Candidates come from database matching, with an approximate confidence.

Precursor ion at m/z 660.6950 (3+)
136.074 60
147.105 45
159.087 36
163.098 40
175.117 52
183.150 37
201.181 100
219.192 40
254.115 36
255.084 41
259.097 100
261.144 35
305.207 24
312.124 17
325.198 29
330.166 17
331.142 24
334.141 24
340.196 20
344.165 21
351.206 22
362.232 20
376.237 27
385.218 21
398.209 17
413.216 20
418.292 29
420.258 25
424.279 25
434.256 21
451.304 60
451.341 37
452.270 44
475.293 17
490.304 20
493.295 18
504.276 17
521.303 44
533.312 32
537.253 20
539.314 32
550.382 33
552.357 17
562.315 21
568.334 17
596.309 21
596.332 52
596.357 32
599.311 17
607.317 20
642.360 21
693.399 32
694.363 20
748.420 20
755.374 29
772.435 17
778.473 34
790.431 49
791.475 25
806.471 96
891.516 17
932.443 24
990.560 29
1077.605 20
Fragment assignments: 806.471 is b5, 596.332 is b3, 175.117 is y1, 790.431 is y7, 452.270 is y8^2, 521.303 is b2-H2O, 778.473 is a5, 693.399 is b4, 539.314 is b2, 990.560 is b7, 424.279 is a1, 385.218 is y3-NH3, 1077.605 is b8, 568.334 is a3, 772.435 is y7-H2O
Likeliest peptide: (itraq8)-FSGPIPSSLSSLTNLR (very strong, 99%)
Modifications: an iTRAQ 8-plex tag on the N-terminus
Chemical formula: C81[13C]7H146N23[15N]O27
Calculated mass: 1979.0994 Da
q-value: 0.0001
Precursor neutral mass: 1979.063 Da
Order taken from the database: F1-S2, P6-S7, S10-L15

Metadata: The sample was sourced from Arachis hypogaea. The sample: run type: fraction series; material: shell; extract: high-pH reversed-phase peptide fraction; itraq channels: mixed treatment conditions. The digesting enzyme was trypsin. Spectra were acquired on TripleTOF 5600.